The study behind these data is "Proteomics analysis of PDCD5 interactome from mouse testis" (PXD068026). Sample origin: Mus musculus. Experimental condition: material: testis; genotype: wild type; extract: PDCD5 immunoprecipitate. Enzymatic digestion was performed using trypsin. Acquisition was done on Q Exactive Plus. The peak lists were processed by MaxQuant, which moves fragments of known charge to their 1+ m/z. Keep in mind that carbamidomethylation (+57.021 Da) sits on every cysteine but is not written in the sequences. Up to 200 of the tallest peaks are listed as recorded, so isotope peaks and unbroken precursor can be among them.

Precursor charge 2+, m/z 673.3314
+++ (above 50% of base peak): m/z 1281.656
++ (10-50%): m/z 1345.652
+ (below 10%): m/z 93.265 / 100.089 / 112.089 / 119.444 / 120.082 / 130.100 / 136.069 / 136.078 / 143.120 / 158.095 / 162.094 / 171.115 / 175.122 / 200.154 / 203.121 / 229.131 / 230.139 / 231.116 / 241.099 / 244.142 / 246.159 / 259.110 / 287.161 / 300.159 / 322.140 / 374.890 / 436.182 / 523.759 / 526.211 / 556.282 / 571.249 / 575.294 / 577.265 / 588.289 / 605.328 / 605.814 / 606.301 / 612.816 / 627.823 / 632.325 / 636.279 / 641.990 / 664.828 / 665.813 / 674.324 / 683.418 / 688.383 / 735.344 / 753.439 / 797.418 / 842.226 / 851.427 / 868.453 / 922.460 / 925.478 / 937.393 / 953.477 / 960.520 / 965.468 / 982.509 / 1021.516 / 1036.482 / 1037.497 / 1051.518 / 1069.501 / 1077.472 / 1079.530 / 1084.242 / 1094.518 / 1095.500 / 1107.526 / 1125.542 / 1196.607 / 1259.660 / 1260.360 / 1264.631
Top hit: unknown
Precursor neutral mass: 1344.648 Da